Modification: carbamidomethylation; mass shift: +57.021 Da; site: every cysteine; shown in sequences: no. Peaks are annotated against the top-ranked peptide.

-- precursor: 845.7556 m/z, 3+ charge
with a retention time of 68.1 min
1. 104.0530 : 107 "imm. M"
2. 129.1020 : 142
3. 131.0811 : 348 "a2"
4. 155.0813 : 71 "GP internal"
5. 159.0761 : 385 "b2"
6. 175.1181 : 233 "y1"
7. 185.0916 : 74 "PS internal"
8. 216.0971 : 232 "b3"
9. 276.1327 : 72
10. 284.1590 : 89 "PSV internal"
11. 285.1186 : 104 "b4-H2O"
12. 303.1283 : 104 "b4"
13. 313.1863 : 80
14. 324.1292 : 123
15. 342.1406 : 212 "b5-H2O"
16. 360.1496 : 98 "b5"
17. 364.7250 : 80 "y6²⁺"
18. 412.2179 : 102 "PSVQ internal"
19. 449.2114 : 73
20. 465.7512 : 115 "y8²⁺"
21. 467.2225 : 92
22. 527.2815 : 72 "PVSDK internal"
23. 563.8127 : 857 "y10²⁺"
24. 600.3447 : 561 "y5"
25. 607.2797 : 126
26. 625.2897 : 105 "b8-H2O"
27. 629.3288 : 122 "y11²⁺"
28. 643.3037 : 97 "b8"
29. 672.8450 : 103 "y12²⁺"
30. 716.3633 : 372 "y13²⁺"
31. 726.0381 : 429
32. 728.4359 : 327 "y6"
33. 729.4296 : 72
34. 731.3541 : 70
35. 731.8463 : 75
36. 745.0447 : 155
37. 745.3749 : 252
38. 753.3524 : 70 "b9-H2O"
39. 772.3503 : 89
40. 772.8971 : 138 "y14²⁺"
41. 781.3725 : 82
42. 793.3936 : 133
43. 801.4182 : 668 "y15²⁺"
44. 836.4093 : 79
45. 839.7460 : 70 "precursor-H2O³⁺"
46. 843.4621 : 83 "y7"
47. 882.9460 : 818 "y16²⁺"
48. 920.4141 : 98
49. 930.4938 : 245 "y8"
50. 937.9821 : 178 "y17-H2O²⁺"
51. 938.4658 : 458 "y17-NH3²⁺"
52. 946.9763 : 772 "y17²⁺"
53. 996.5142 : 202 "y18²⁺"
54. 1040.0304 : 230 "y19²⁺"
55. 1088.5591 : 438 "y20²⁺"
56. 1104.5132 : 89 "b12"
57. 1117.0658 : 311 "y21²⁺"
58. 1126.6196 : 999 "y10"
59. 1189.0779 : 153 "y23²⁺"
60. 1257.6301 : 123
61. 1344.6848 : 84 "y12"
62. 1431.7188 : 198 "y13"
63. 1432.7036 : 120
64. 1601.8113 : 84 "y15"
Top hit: SAGSGPSVQYGISSMPVSDKPTQVR - high
Modified residues: none | Monoisotopic mass: 2534.2435 Da | Mass error: +0.6 ppm | Share of listed intensity explained: 82% | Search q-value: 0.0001 | Source protein: Nucleoporin autopeptidase (AXG93_2490s1180, A0A176W5L6) | Protein positions: 645-669 | Observed mass: 2534.245 Da | Order taken from the database: S1-A2, P16-V17, P21-V24

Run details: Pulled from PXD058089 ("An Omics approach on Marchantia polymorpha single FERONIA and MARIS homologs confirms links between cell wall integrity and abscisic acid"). Derived from Marchantia polymorpha. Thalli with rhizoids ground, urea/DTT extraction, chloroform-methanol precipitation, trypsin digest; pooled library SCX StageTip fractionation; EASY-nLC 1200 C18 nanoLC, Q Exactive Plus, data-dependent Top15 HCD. Sample conditions: run type: fraction series; material: thallus with rhizoids; pooled conditions: Tak-1, Tak-2, Mpfer-1, Mpmri-1; extract: strong cation exchange fractionation; fraction: SCX fraction 7. Cleaved with trypsin. Acquisition: HCD on Q Exactive Plus.